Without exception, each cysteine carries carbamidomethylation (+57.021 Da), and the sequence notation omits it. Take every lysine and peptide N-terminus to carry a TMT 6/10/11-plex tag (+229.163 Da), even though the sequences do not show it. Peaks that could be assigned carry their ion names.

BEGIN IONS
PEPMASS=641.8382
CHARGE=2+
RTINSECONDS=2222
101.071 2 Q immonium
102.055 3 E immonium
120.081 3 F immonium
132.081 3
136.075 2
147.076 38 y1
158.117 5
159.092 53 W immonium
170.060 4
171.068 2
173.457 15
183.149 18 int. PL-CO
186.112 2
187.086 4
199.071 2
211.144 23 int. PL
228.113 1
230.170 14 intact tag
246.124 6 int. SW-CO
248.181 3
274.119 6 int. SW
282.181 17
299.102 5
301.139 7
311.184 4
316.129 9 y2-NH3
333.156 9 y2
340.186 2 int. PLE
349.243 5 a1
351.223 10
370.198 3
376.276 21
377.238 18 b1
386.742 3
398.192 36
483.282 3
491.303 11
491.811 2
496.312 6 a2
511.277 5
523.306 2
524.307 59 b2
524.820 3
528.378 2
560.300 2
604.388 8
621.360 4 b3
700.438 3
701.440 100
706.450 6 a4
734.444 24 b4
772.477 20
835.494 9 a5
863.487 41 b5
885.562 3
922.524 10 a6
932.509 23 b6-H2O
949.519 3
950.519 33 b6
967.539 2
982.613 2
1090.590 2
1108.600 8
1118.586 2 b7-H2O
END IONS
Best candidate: FFPLESWQ, probability 0.99
Modified residues: only the fixed ones; Mass error: +1.7 ppm; Share of listed intensity explained: 56%; Bond coverage: 7 of 7; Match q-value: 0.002; Source protein: D-dopachrome decarboxylase (DDT, P30046); Protein's organism: Homo sapiens

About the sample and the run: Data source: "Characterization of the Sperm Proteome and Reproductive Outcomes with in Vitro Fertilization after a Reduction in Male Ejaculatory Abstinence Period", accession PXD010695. The material is from Homo sapiens. Sample details: material: sperm from semen; clinical group: normal. Enzyme: trypsin. MS/MS on Orbitrap Fusion, fragmentation by HCD.